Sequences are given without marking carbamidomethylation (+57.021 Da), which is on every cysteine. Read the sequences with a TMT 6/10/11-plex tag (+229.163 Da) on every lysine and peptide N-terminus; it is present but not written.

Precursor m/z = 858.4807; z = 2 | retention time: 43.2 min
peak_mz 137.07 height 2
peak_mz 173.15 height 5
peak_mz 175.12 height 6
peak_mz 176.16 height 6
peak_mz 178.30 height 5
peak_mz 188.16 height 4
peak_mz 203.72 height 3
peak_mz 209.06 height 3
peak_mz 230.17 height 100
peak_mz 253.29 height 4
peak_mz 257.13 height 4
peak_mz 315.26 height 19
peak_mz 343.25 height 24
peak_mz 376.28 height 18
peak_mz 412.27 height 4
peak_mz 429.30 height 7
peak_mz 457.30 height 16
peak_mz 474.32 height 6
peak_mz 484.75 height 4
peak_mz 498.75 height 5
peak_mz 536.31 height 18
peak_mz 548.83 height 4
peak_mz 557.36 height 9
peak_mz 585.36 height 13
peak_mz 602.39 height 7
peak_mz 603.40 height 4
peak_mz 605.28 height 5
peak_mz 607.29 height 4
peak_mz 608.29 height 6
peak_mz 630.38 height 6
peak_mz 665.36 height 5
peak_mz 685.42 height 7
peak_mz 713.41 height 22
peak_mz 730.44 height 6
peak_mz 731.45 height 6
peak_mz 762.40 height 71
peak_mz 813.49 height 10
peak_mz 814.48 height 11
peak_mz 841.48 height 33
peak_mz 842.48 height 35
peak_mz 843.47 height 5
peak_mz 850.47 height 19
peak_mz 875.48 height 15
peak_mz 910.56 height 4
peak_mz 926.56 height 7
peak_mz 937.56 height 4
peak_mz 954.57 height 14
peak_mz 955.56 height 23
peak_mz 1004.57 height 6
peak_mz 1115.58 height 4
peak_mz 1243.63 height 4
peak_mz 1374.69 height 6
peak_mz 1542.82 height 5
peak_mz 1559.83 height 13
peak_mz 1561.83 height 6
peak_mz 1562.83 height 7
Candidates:
* LNQQQLPECK | 0.99
Modifications: only the fixed ones | Chemical formula: C68[13C]8H128N18[15N]2O22S | Share of listed intensity explained: 64% | Bonds covered: 9 of 9 | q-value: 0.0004 | Protein match: 28S rRNA (uridine-N(3))-methyltransferase (Spout1, Q3UHX9) | Location: 232-241 | Species: Mus musculus | Order not fixed by the main ion series: none
Fragment matches:
* 230.17 = cleaved tag
* 257.13 = QQ internal
* 315.26 = a1
* 343.25 = b1
* 376.28 = y1
* 429.30 = a2
* 457.30 = b2
* 536.31 = y2
* 557.36 = a3
* 585.36 = b3
* 665.36 = y3
* 685.42 = a4
* 713.41 = b4
* 762.40 = y4
* 841.48 = b5
* 842.48 = b5 M+1
* 875.48 = y5
* 954.57 = b6

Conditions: Organisms in this study: Homo sapiens and Mus musculus. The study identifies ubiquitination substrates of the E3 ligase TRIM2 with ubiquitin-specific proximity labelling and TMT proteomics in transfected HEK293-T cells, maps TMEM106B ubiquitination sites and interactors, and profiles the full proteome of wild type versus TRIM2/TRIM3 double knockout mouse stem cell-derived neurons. Lysis, reduction/alkylation, SP3 trypsin digestion, TMT isobaric labelling, pooling, offline high pH reversed-phase fractionation; nanoLC C18 with DDA on Orbitrap Fusion Lumos, positive mode. The sample: method: TMT isobaric labelling, high pH reversed-phase fractionation, nanoLC-MS/MS DDA; fraction: fraction 11. The digesting enzyme was trypsin. Ion dissociation was performed by HCD.